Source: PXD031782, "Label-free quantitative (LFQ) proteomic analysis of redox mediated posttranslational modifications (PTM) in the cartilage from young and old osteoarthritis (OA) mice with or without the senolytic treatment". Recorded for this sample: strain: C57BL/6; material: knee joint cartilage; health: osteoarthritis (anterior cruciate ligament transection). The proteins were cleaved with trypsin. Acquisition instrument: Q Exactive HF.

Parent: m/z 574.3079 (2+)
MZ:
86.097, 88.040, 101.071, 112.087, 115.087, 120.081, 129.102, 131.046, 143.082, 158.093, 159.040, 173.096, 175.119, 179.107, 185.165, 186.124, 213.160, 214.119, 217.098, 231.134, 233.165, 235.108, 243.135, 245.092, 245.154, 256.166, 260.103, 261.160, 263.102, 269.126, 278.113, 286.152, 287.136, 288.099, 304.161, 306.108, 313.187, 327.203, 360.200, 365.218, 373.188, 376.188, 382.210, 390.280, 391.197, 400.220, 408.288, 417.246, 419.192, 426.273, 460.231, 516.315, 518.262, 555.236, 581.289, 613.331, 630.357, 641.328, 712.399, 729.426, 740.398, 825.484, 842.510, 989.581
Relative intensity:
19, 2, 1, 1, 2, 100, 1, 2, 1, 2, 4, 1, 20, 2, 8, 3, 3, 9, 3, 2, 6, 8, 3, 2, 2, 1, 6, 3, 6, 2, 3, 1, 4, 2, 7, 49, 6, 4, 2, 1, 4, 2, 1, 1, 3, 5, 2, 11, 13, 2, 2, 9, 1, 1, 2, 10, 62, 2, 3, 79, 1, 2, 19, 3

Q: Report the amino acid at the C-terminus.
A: The residue is arginine (R).

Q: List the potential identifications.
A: (carb)-DFLVNVLER
Match confidence: high
Other candidates: none in contention

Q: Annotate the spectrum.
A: 86.097 L/I immonium, 88.040 D immonium, 112.087 R-NH3 immonium, 120.081 F immonium, 131.046 a(1), 158.093 y(1)-NH3, 159.040 b(1), 175.119 y(1), 185.165 internal LV-CO, 186.124 internal VN-CO, 213.160 internal LV, 214.119 internal VN, 233.165 internal FL-CO, 243.135 internal LE, 261.160 internal FL, 278.113 a(2), 286.152 y(2)-H2O, 287.136 y(2)-NH3, 288.099 b(2)-H2O, 304.161 y(2), 306.108 b(2), 313.187 internal VNV, 327.203 internal LVN, 365.218 y(6)^2, 391.197 a(3), 400.220 y(3)-NH3, 417.246 y(3), 419.192 b(3), 426.273 internal LVNV, 516.315 y(4), 518.262 b(4), 613.331 y(5)-NH3, 630.357 y(5), 712.399 y(6)-NH3, 729.426 y(6), 825.484 y(7)-NH3, 842.510 y(7), 989.581 y(8)

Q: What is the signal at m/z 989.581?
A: You are looking at y(8) at m/z 989.581, which corresponds to the last 8 residues (FLVNVLER), charge 1+.

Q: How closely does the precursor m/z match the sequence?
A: Compared with the calculated m/z (574.3089), the error amounts to -1.8 ppm.

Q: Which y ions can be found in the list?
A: y1, y2, y3, y4, y5, y6, y7 and y8.

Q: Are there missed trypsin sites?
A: No, none.